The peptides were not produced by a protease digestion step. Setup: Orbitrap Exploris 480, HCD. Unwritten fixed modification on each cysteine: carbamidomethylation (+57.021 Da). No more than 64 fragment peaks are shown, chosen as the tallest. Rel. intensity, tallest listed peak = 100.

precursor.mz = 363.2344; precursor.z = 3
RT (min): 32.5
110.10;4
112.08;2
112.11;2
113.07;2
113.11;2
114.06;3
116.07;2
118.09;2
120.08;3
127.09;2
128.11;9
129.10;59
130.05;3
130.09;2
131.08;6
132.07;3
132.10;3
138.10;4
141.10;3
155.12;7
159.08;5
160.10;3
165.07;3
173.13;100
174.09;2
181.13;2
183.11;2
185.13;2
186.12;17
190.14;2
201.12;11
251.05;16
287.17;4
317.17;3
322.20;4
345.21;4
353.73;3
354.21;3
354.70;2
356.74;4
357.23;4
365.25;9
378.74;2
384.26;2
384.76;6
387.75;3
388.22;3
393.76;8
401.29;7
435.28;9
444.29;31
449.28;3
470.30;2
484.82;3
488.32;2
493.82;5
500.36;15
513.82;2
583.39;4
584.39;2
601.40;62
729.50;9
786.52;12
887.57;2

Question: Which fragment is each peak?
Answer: 132.10 is y1, 401.29 is y3, 500.36 is y4, 601.40 is y5, 729.50 is y6, 365.25 is y6^2, 786.52 is y7, 393.76 is y7^2, 887.57 is y8, 444.29 is y8^2, 493.82 is y9^2, 201.12 is b2, 384.26 is y3-NH3, 583.39 is y5-H2O, 356.74 is y6-NH3^2, 384.76 is y7-H2O^2, 435.28 is y8-H2O^2, 484.82 is y9-H2O^2, 183.11 is b2-H2O, 173.13 is a2, 131.08 is internal TG-CO, 159.08 is internal TG, 186.12 is internal GK, 287.17 is internal TGK, 388.22 is internal TGKT

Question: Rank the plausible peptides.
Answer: TVTGKTVRLL 99%

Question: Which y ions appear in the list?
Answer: y1, y3, y4, y5, y6, y7, y8 and y9.

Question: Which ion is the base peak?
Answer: The identity of the m/z 173.13 peak is a2: the first 2 residues (TV), charge 1+, minus CO.

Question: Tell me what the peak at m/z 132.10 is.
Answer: The identity of the m/z 132.10 peak is y1: the last residue (L), charge 1+.